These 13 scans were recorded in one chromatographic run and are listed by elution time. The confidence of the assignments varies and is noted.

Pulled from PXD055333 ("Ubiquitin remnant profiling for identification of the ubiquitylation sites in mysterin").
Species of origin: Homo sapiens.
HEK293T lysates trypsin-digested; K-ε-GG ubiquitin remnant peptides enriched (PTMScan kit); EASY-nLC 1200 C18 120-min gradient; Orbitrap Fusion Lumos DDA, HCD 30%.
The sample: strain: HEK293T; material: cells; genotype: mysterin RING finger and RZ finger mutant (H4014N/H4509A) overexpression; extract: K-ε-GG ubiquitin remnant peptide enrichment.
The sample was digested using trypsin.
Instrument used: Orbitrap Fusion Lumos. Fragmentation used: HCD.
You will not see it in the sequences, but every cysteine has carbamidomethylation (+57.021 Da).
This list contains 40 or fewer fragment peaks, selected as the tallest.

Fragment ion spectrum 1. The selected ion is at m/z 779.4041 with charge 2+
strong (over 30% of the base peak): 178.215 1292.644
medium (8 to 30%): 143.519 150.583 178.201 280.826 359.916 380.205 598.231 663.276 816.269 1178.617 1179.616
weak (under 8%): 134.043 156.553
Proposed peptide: HKNPK(+114.04)TGIYEEK (low); alternatively HKNPKTGIYEEK(+114.04) (very low); alternatively HK(+114.04)NPKTGIYEEK (very low)
Fragment ions, assuming the first: 1292.644 is y10; 1179.616 is y9 M+1; 1178.617 is y9; 380.205 is b3

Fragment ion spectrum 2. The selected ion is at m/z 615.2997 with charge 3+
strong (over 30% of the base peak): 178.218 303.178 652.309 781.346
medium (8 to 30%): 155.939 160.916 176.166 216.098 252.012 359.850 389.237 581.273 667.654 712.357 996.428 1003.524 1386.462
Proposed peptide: VEK(+114.04)YTISQEAYDQR (fairly high)
Explained intensity: 45%; Species: Homo sapiens; Order taken from the database: V1-I6, S7-Q8, Y11-D12, Q13-R14
Fragment ions: 781.346 is y6; 303.178 is y2; 652.309 is y5; 996.428 is y8; 581.273 is y4; 216.098 is internal SQ

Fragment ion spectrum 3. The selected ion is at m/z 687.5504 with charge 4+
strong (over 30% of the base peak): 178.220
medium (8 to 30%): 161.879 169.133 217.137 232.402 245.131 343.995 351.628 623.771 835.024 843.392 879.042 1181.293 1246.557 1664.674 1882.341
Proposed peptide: LMCSLCHCPGATIGCDVK(+114.04)TCHR (low)
Fragment ions: 217.137 is a2; 835.024 is y20+++; 623.771 is y9++; 1246.557 is y9; 843.392 is y14++; 245.131 is b2

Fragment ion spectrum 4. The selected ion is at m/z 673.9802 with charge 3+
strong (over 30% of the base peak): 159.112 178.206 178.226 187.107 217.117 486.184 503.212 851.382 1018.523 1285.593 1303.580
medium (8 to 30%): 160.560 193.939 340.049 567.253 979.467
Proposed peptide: VSSDNVADLHEK(+114.04)YSGSTP (low)
Fragment ions: 159.112 is a2; 187.107 is b2; 217.117 is y2; 486.184 is b5-NH3; 503.212 is b5

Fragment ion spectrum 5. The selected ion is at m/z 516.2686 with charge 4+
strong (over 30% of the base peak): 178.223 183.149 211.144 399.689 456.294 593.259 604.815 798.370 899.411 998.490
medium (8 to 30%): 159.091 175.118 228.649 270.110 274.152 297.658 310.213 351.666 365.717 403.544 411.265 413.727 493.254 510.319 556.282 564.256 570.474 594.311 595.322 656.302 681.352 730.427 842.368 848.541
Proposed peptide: GPDAASK(+114.04)LPLVTPHTQCR (fairly high)
Explained intensity: 52%; Species: Homo sapiens; Order taken from the database: G1-D3, A4-L8, P13-H14, T15-C17
Fragment ions: 604.815 is y10++; 798.370 is y6; 211.144 is internal LP; 899.411 is y7; 183.149 is internal LP-CO; 399.689 is y6++; 998.490 is y8; 310.213 is internal PLV; 270.110 is b3; 556.282 is y9++; 564.256 is y4; 403.544 is y10+++; 175.118 is y1

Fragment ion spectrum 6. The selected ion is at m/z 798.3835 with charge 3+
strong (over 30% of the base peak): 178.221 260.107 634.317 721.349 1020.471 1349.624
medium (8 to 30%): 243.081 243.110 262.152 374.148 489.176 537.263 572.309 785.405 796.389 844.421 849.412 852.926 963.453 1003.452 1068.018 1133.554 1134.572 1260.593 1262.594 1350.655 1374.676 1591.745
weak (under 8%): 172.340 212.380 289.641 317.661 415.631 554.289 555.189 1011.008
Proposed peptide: MQNDSILK(+114.04)SELGNQSPSTSSR (high)
Explained intensity: 76%; Species: Homo sapiens; Order taken from the database: M1-Q2, S5-I6, S17-S19, S20-R21
Fragment ions: 634.317 is y6; 1020.471 is y10; 721.349 is y7; 260.107 is b2; 1349.624 is y13; 1133.554 is y11; 849.412 is y8; 1262.594 is y12; 963.453 is y9; 796.389 is y14++; 852.926 is y15++; 243.081 is b2-NH3; 1591.745 is y14; 1003.452 is y10-NH3; 489.176 is b4; 262.152 is y2; 1260.593 is b10; 844.421 is y15-NH3++; 243.110 is internal QN; 374.148 is b3; 537.263 is y5; 317.661 is y6++

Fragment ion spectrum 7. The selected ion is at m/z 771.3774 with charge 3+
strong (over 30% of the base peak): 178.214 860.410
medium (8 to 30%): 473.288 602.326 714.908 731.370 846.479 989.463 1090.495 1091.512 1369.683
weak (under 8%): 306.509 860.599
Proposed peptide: KTFNIK(+114.04)NDFTEEEEAQVR (medium); alternatively K(+114.04)TFNIKNDFTEEEEAQVR (very low)
Species: Homo sapiens
Fragment ions, assuming the first: 860.410 is y7; 1090.495 is y9; 989.463 is y8; 731.370 is y6; 846.479 is b6; 602.326 is y5; 473.288 is y4

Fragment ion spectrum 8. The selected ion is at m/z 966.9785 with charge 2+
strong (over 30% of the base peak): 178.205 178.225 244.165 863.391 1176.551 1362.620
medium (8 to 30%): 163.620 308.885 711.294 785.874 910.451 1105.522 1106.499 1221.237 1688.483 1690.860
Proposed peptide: ISK(+114.04)QWAEIGFQGDDPK (fairly high)
Explained intensity: 45%; Species: Homo sapiens; Order taken from the database: S2-Q4, E7-I8, G9-D14, P15-K16
Fragment ions: 244.165 is y2; 863.391 is y8; 1176.551 is y11; 1362.620 is y12; 1105.522 is y10; 910.451 is y15++

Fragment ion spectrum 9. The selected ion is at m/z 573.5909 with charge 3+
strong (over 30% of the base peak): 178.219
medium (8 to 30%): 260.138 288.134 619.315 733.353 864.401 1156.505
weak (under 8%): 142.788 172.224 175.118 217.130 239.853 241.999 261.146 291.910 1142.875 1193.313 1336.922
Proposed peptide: TWFQEYMNSK(+114.04)DR (high)
Explained intensity: 35%; Species: Homo sapiens; Order taken from the database: T1-W2, F3-Q4, E5-Y6, S9-D11
Fragment ions: 733.353 is y5; 260.138 is a2; 1156.505 is y8; 864.401 is y6; 288.134 is b2; 619.315 is y4; 175.118 is y1

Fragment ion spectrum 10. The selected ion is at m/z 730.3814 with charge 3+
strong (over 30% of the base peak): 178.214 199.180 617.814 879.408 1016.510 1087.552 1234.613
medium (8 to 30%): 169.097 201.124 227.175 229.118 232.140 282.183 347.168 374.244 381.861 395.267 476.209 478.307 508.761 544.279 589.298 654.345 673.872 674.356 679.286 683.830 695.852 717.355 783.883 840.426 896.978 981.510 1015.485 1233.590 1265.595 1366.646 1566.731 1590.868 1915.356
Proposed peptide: IDPALLTVTSGK(+114.04)SIDDNSTK (fairly high)
Explained intensity: 24%; Species: Homo sapiens; Order taken from the database: I1-D2, P3-A4, T7-V8, S10-K12, S13-I14, D15-K20
Fragment ions: 879.408 is y8; 1366.646 is y12; 654.345 is y18+++; 783.883 is y14++; 679.286 is y6; 395.267 is internal PALL; 840.426 is y15++; 229.118 is b2; 282.183 is internal PAL; 201.124 is a2; 683.830 is y12++; 896.978 is y16++; 1265.595 is y11

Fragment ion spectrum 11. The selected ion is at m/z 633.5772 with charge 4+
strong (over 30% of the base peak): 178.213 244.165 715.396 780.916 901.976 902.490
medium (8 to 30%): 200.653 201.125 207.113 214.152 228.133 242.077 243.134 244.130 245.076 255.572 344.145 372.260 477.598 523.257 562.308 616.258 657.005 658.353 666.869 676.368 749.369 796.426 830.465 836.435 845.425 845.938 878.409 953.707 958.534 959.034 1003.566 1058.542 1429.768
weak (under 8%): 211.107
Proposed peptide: GSDEVQILEMPSK(+114.04)TSVCALKPK (fairly high)
Explained intensity: 55%; Species: Homo sapiens; Order taken from the database: G1-S2, D3-Q6, S12-K13, T14-L19, P21-K22
Fragment ions: 715.396 is y12++; 780.916 is y13++; 901.976 is y15++; 244.165 is y2; 959.034 is y16++ M+1; 245.076 is internal DE; 845.425 is y14++; 1429.768 is y12; 616.258 is b6; 1003.566 is y9; 796.426 is y20+++; 372.260 is y3; 243.134 is internal LE; 836.435 is y14-H2O++; 666.869 is y11++; 658.353 is y11-NH3++; 958.534 is y16++; 242.077 is b3-H2O; 344.145 is internal DEV; 228.133 is internal VQ

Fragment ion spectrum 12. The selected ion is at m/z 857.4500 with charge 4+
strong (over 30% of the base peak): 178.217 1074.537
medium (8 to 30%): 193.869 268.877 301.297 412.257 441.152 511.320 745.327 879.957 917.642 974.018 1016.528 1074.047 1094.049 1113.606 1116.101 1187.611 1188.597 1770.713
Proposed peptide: VLQAVVDSLQGGLDSSVSFVSQVLGK(+114.04)ACVHGR (low)
Fragment ions: 1187.611 is y22++; 879.957 is y15++; 1016.528 is y18++; 1074.047 is y19++; 412.257 is b4; 511.320 is b5

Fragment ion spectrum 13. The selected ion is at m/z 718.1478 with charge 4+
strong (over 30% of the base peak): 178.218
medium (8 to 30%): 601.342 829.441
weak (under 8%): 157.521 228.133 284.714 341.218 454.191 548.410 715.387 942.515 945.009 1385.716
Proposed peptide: GADNLVAINLIVQHIQDILNGGPSK(+114.04)R (low)
Fragment ions: 829.441 is y7; 601.342 is y4; 945.009 is y16++; 942.515 is y8; 341.218 is internal INL; 454.191 is b5-NH3; 715.387 is y6